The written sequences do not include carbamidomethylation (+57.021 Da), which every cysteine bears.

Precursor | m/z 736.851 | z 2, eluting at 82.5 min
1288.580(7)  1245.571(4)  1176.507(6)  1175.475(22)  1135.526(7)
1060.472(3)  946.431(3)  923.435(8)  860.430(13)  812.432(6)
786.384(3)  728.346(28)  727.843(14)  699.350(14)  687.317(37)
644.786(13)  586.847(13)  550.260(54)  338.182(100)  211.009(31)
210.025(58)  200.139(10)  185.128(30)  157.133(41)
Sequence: AIIDNCVHPDYR
Estimated confidence: 99%
Molecular formula: C63H97N19O20S
Monoisotopic mass: 1471.6878 Da
Cleavages seen: 8 of 11
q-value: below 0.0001
From protein: Propionyl-CoA:succinate CoA transferase (scpC, Q88RH5)
Position in protein: 446-457
Taxon: Pseudomonas putida
Precursor neutral mass: 1471.687 Da
Marked peaks:
- a2, 157.133
- b2, 185.128
- y2, 338.182
- y4, 550.260
- y10²⁺, 644.786
- b6, 687.317
- parent-H2O²⁺, 727.843
- parent-NH3²⁺, 728.346
- b7, 786.384
- b8, 923.435
- y7, 946.431
- y8, 1060.472
- b10, 1135.526
- y9, 1175.475
- y10, 1288.580

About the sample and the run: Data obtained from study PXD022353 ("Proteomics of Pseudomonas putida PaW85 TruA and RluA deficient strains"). The biological source of the sample is Pseudomonas putida KT2440. Sample conditions: strain: PaW85 (KT2440 isogenic); material: whole cells; genotype: rluA deletion; medium: M9 glucose + casamino acids; time: mid-log phase. The digesting enzyme was trypsin. Acquired on LTQ Orbitrap XL.